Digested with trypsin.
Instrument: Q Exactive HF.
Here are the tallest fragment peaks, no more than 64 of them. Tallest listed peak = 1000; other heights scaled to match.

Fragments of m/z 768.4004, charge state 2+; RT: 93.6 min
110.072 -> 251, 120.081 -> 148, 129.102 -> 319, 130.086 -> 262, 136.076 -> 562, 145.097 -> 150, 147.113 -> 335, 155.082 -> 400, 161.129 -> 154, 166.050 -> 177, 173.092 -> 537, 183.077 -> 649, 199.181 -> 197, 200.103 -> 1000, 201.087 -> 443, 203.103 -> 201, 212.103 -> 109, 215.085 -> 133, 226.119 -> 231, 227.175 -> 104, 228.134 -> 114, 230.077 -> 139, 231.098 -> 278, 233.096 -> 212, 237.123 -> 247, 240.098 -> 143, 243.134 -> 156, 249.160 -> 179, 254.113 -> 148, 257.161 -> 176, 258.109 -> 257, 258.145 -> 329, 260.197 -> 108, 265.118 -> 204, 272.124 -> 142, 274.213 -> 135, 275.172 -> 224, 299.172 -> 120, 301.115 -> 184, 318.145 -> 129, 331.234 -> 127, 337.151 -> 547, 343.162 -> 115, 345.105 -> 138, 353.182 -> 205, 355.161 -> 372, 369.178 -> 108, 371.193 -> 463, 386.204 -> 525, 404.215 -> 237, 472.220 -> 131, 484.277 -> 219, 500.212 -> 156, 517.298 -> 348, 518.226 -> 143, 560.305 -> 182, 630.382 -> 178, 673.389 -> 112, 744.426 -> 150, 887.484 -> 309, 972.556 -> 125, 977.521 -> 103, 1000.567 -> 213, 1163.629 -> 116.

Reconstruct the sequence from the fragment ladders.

The 2+ precursor at m/z 768.4004 corresponds to a neutral mass of 1534.786 Da.

y series read C-terminus first; origin at water plus a proton (19.018):
y1 147.113: +128.095 = K
y2 275.172: +128.059 = Q
y3 404.215: +129.043 = E
y4 517.298: +113.083 = L/I
y5 630.382: +113.084 = L/I
y7 887.484: +257.102 = a gap, perhaps A + W, or C(+57.02) + P, or E + Q
y8 1000.567: +113.083 = L/I
y9 1163.629: +163.062 = Y
Final y -> MH+: 372.16 = a mass that would fit W + W

Take a proton (1.007) as the start and read the b series from the N-terminus:
b2 201.087: +200.080 = a gap, perhaps A + E
b3 272.124: +71.037 = A

Given the precursor mass, the b ion at 272.124 and the y ion at 1163.629 break bonds that are 101.05 apart: T

These singly charged ions give only part of the sequence: [200.080 Da]ATYL[257.102 Da]LLEQK. Read L as L or I.

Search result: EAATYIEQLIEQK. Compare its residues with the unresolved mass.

EA accounts for the 200.080 gap (calc. 200.080).
EQ accounts for the 257.102 gap (calc. 257.101).
Calculated mass 1534.788 Da; observed 1534.786 Da.

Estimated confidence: 0.99
Peak identities: 129.102 y1-H2O, 130.086 y1-NH3, 136.076 immonium Y, 147.113 y1, 173.092 a2, 183.077 b2-H2O, 201.087 b2, 254.113 b3-H2O, 257.161 y2-H2O, 258.145 y2-NH3, 272.124 b3, 275.172 y2, 353.182 int IEQ-H2O, 355.161 b4-H2O, 371.193 int IEQ, 386.204 y3-H2O, 404.215 y3, 484.277 int IEQL, 517.298 y4, 518.226 b5-H2O, 630.382 y5, 887.484 y7, 1000.567 y8, 1163.629 y9
Probable second peptide in the scan: AQMTMVQAINDALK/2 at m/z 767.39, with 200.103 b2, 260.197 y2, 331.234 y3, 560.305 y5, 673.389 y6, 744.426 y7